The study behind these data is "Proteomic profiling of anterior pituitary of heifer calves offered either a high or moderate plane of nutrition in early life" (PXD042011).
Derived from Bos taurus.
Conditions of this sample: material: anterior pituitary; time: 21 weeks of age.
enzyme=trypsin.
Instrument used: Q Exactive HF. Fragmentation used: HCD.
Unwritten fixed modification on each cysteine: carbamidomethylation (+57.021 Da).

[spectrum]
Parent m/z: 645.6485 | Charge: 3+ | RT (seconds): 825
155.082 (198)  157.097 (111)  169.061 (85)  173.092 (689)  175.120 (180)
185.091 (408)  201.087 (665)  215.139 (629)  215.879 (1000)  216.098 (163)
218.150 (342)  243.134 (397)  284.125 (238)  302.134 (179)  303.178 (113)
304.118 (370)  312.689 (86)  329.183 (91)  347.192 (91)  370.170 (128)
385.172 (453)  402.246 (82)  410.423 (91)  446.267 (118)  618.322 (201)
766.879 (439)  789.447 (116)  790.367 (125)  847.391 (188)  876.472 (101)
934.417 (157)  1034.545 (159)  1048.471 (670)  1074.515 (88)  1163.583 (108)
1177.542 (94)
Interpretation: AETTPSGQEGTSSAGKVEAK
Confidence in the match: 99%
Runners-up: none
PTMs: none | Chemical formula: C78H131N23O34 | Error: +0.4 ppm | Matched intensity: 49% | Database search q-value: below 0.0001 | Taxon: Bos taurus | Measured neutral mass: 1933.924 Da
Matched peaks: 218.150 = y2 +AK, 347.192 = y3 +E, 446.267 = y4 +V, 789.447 = y8, 876.472 = y9 +S, 1034.545 = y11 +GT, 1163.583 = y12 +E, 766.879 = y16 2+, 201.087 = b2 +AE, 302.134 = b3 +T, 329.183 = y3-H2O, 284.125 = b3-H2O, 385.172 = b4-H2O, 173.092 = a2, 157.097 = int(PS-CO), 185.091 = int(PS), 216.098 = int(SAG), 370.170 = int(PSGQ)